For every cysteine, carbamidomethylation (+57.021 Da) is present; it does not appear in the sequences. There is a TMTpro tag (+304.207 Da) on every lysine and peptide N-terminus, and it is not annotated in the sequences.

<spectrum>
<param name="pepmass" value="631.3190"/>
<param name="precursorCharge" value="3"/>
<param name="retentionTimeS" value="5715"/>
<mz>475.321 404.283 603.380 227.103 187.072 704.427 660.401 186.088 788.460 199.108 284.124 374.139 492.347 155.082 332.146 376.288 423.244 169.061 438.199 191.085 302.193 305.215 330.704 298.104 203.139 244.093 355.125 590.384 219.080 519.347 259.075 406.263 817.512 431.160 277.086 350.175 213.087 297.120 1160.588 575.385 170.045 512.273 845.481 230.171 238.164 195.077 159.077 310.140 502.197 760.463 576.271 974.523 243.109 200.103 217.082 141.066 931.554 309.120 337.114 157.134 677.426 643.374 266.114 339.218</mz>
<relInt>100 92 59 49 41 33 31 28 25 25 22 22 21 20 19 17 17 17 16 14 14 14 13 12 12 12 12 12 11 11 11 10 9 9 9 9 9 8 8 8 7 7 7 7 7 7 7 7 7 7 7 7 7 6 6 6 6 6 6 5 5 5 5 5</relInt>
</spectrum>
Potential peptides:
  VAQGQGEGEVGPEM[+15.9949]AL - near certain
Modified residues: oxidation on M14; Calculated monoisotopic mass: 1890.9318 Da; Share of listed intensity explained: 47%; Cleavages seen: 11 of 15; From protein: NADH dehydrogenase [ubiquinone] 1 beta subcomplex subunit 7 (Ndufb7, D3ZLT1)
Explained peaks:
203.139 y2
350.175 y3
576.271 y5
404.283 b1
475.321 b2
603.380 b3
660.401 b4
788.460 b5
845.481 b6
974.523 b7
1160.588 b9
512.273 y5-CH4SO
643.374 b4-NH3
376.288 a1
575.385 a3
760.463 a5
243.109 int(GQG)
244.093 int(GEG)
266.114 int(GPE-H2O)
284.124 int(GPE)
374.139 int(PEM[+15.9949])
431.160 int(GPEM[+15.9949])
305.215 intact tag

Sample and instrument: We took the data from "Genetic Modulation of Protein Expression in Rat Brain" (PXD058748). Organism of origin: Rattus norvegicus. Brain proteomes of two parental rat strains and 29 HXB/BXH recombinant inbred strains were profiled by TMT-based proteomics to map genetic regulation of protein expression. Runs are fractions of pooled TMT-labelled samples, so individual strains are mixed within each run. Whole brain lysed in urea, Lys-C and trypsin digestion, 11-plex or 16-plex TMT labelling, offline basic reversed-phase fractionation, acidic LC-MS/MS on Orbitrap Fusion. Sample details: material: whole brain. Digestion protease: trypsin. Precursors were fragmented using HCD; instrument: Orbitrap Fusion.